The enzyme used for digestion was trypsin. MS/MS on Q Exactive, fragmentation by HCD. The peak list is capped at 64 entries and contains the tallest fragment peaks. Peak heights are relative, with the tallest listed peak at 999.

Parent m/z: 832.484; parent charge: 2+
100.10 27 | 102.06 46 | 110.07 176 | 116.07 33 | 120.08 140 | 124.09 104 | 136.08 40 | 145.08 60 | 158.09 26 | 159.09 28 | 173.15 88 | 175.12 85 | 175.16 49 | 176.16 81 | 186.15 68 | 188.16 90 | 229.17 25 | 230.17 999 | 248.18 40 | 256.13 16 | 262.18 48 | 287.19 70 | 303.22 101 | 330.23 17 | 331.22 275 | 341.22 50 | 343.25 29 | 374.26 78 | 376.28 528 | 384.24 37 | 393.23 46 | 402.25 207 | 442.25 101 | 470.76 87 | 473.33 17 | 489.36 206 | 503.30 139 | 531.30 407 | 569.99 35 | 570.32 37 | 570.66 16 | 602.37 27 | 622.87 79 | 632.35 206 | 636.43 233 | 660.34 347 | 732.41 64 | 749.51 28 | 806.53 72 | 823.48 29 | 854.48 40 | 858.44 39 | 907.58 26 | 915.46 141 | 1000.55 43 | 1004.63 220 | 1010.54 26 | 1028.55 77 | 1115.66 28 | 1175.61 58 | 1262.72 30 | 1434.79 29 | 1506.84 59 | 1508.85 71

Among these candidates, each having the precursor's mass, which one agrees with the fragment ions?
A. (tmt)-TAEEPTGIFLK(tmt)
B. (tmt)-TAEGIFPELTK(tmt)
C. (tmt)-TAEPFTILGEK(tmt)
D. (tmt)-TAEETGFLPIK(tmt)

Selected: A, (tmt)-TAEEPTGIFLK(tmt).

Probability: 99%
Fragment ions:
102.06 immonium E
120.08 immonium F
230.17 tag ion
256.13 int(PTG)
303.22 a1
331.22 b1
374.26 a2
376.28 y1
384.24 b2-H2O
402.25 b2
489.36 y2
503.30 a3
531.30 b3
632.35 a4
636.43 y3
660.34 b4
749.51 y4
806.53 y5
823.48 prec-H2O++
858.44 b6
907.58 y6
915.46 b7
1000.55 a8
1004.63 y7
1010.54 b8-H2O
1028.55 b8
1115.66 y8-H2O
1175.61 b9
1262.72 y9